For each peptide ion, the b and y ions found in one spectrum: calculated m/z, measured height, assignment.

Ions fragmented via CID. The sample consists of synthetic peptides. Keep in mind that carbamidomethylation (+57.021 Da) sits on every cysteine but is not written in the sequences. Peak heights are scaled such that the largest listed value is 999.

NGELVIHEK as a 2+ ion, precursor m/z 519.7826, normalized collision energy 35
[147.113,3] [y1]
[172.072,161] [b2]
[276.155,165] [y2]
[301.114,542] [b3]
[313.187,3] [y5 2+]
[369.729,82] [y6 2+]
[382.208,7] [b7 2+]
[413.214,383] [y3]
[414.198,357] [b4]
[434.250,243] [y7 2+]
[446.730,13] [b8 2+]
[462.761,339] [y8 2+]
[513.267,40] [b5]
[526.298,420] [y4]
[625.367,823] [y5]
[626.351,296] [b6]
[738.451,999] [y6]
[763.410,202] [b7]
[867.493,148] [y7]
[892.452,108] [b8]
[924.515,34] [y8]

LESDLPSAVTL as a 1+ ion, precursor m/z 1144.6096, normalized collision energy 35
[330.166,1] [b3]
[332.218,1] [y3]
[403.255,4] [y4]
[445.193,10] [b4]
[490.287,1] [y5]
[558.277,33] [b5]
[587.340,563] [y6]
[655.330,14] [b6]
[700.424,98] [y7]
[742.362,27] [b7]
[813.399,211] [b8]
[815.451,20] [y8]
[902.483,50] [y9]
[912.467,999] [b9]
[1013.515,363] [b10]
[1031.526,28] [y10]

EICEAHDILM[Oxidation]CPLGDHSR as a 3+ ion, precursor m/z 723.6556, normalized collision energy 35
[243.134,46] [b2]
[257.622,21] [y4 2+]
[262.151,33] [y2]
[286.133,38] [y5 2+]
[342.675,41] [y6 2+]
[370.655,17] [b6 2+]
[391.201,303] [y7 2+]
[399.210,235] [y3]
[403.165,43] [b3]
[428.169,87] [b7 2+]
[471.217,244] [y8 2+]
[484.711,50] [b8 2+]
[514.237,151] [y4]
[532.207,118] [b4]
[541.253,60] [b9 2+]
[544.734,312] [y9 2+]
[571.258,391] [y5]
[601.276,185] [y10 2+]
[603.244,57] [b5]
[614.770,247] [b10 2+]
[657.818,127] [y11 2+]
[684.342,195] [y6]
[694.786,121] [b11 2+]
[715.332,456] [y12 2+]
[740.303,32] [b6]
[743.312,42] [b12 2+]
[781.395,999] [y7]
[783.861,179] [y13 2+]
[799.854,58] [b13 2+]
[819.380,177] [y14 2+]
[828.365,50] [b14 2+]
[855.330,68] [b7]
[883.901,179] [y15 2+]
[941.426,351] [y8]
[963.916,526] [y16 2+]
[968.414,106] [b8]
[1020.458,55] [y17 2+]
[1081.498,154] [b9]
[1088.461,81] [y9]
[1201.545,152] [y10]
[1228.534,84] [b10]
[1314.629,8] [y11]
[1388.564,36] [b11]
[1485.617,3] [b12]
[1598.701,9] [b13]
[1637.752,1] [y14]
[1655.723,2] [b14]
[1770.750,1] [b15]

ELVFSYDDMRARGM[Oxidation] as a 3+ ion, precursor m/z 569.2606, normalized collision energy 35
[166.053,29] [y1]
[190.092,1] [y3 2+]
[223.075,4] [y2]
[243.134,32] [b2]
[303.661,3] [y5 2+]
[342.202,28] [b3]
[369.181,90] [y6 2+]
[379.176,7] [y3]
[426.694,66] [y7 2+]
[450.213,6] [y4]
[484.208,199] [y8 2+]
[489.271,117] [b4]
[576.303,3] [b5]
[606.314,5] [y5]
[609.255,979] [y10 2+]
[664.303,5] [b11 2+]
[682.790,999] [y11 2+]
[732.324,235] [y12 2+]
[737.355,11] [y6]
[739.366,9] [b6]
[742.354,16] [b12 2+]
[770.864,26] [b13 2+]
[788.866,10] [y13 2+]
[852.381,6] [y7]
[854.393,5] [b7]
[969.420,5] [b8]

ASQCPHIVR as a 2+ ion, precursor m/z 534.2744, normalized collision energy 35
[159.076,7] [b2]
[175.119,80] [y1]
[262.669,25] [y4 2+]
[274.187,187] [y2]
[287.135,40] [b3]
[311.195,16] [y5 2+]
[387.271,135] [y3]
[391.211,72] [y6 2+]
[397.684,2] [b7 2+]
[447.166,325] [b4]
[447.219,325] [b8 2+]
[455.240,236] [y7 2+]
[498.756,249] [y8 2+]
[524.330,85] [y4]
[544.218,4] [b5]
[621.383,999] [y5]
[681.277,74] [b6]
[781.414,455] [y6]
[794.361,190] [b7]
[893.430,189] [b8]
[909.472,63] [y7]
[996.504,2] [y8]

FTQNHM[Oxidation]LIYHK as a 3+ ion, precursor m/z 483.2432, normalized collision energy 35
[147.113,27] [y1]
[224.121,3] [y3 2+]
[249.123,211] [b2]
[284.172,29] [y2]
[314.646,32] [b5 2+]
[337.205,4] [y5 2+]
[377.182,21] [b3]
[388.163,46] [b6 2+]
[410.723,96] [y6 2+]
[444.705,107] [b7 2+]
[447.235,192] [y3]
[491.225,17] [b4]
[501.247,47] [b8 2+]
[536.274,260] [y8 2+]
[560.319,108] [y4]
[582.779,209] [b9 2+]
[600.303,999] [y9 2+]
[628.284,68] [b5]
[650.827,841] [y10 2+]
[651.308,841] [b10 2+]
[673.403,66] [y5]
[775.319,4] [b6]
[820.439,26] [y6]
[888.403,13] [b7]
[957.497,3] [y7]
[1001.487,5] [b8]
[1071.540,5] [y8]
[1164.551,14] [b9]

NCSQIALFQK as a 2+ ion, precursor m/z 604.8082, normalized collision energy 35
[275.081,364] [b2]
[275.171,364] [y2]
[360.226,2] [y6 2+]
[362.113,46] [b3]
[422.240,551] [y3]
[424.255,10] [y7 2+]
[490.171,141] [b4]
[535.324,387] [y4]
[547.787,208] [y9 2+]
[674.293,166] [b6]
[719.445,314] [y6]
[787.377,257] [b7]
[847.504,221] [y7]
[934.445,999] [b8]
[934.536,999] [y8]
[1062.504,125] [b9]
[1094.566,6] [y9]

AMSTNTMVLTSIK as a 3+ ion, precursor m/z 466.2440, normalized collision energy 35
[147.113,32] [y1]
[203.085,365] [b2]
[224.642,8] [y4 2+]
[260.197,22] [y2]
[281.184,310] [y5 2+]
[290.117,24] [b3]
[330.718,217] [y6 2+]
[347.229,52] [y3]
[391.165,41] [b4]
[396.238,86] [y7 2+]
[446.762,71] [y8 2+]
[448.277,941] [y4]
[503.784,32] [y9 2+]
[505.208,60] [b5]
[554.308,45] [y10 2+]
[561.361,999] [y5]
[597.824,410] [y11 2+]
[606.255,147] [b6]
[660.429,718] [y6]
[663.344,61] [y12 2+]
[737.296,182] [b7]
[791.470,15] [y7]
[836.364,95] [b8]
[892.517,6] [y8]
[949.448,3] [b9]
[1006.560,6] [y9]
[1050.496,2] [b10]

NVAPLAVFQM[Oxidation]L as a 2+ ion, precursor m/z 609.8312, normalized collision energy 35
[214.119,20] [b2]
[279.137,47] [y2]
[285.156,33] [b3]
[382.208,5] [b4]
[407.196,45] [y3]
[495.293,76] [b5]
[554.264,999] [y4]
[566.330,391] [b6]
[653.333,372] [y5]
[665.398,911] [b7]
[724.370,21] [y6]
[812.466,70] [b8]
[934.507,180] [y8]
[940.525,17] [b9]
[1005.544,26] [y9]
[1087.560,12] [b10]
[1104.612,4] [y10]

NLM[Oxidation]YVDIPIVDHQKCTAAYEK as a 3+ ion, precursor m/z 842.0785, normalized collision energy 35
[228.134,3] [b2]
[255.632,2] [y4 2+]
[276.155,19] [y2]
[291.150,4] [y5 2+]
[375.170,150] [b3]
[439.219,19] [y3]
[485.737,14] [y8 2+]
[510.256,40] [y4]
[538.233,96] [b4]
[549.766,6] [y9 2+]
[581.293,19] [y5]
[618.296,64] [y10 2+]
[637.301,181] [b5]
[682.341,23] [y6]
[713.855,26] [b12 2+]
[725.343,56] [y12 2+]
[752.328,94] [b6]
[777.885,19] [b13 2+]
[781.885,33] [y13 2+]
[830.412,506] [y14 2+]
[865.412,67] [b7]
[886.954,328] [y15 2+]
[921.948,5] [b15 2+]
[944.467,999] [y16 2+]
[962.465,3] [b8]
[970.466,21] [y8]
[972.471,4] [b16 2+]
[1007.990,21] [b17 2+]
[1043.508,32] [b18 2+]
[1098.525,28] [y9]
[1125.040,4] [b19 2+]
[1174.618,26] [b10]
[1189.561,23] [b20 2+]
[1205.593,7] [y20 2+]
[1235.584,24] [y10]
[1289.645,7] [b11]
[1350.611,8] [y11]
[1426.703,5] [b12]
[1449.679,7] [y12]
[1554.762,4] [b13]
[1562.763,10] [y13]
[1659.816,4] [y14]

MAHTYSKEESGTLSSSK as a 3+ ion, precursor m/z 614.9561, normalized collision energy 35
[203.085,20] [b2]
[204.608,3] [y4 2+]
[234.145,34] [y2]
[321.177,55] [y3]
[340.144,248] [b3]
[340.185,248] [y7 2+]
[383.701,24] [y8 2+]
[408.209,141] [y4]
[410.195,28] [b7 2+]
[441.191,114] [b4]
[448.222,3] [y9 2+]
[474.716,158] [b8 2+]
[521.293,182] [y5]
[539.237,195] [b9 2+]
[576.791,92] [y11 2+]
[582.753,235] [b10 2+]
[604.255,140] [b5]
[620.307,33] [y12 2+]
[622.341,56] [y6]
[661.788,44] [b12 2+]
[679.362,283] [y7]
[691.287,111] [b6]
[701.838,428] [y13 2+]
[718.330,58] [b13 2+]
[752.362,999] [y14 2+]
[761.846,32] [b14 2+]
[766.394,481] [y8]
[819.382,121] [b7]
[820.892,401] [y15 2+]
[848.878,65] [b16 2+]
[856.410,188] [y16 2+]
[895.437,192] [y9]
[948.424,16] [b8]
[1024.479,123] [y10]
[1077.467,9] [b9]
[1152.574,3] [y11]
[1164.499,4] [b10]
[1221.521,6] [b11]
[1239.606,17] [y12]
[1402.670,4] [y13]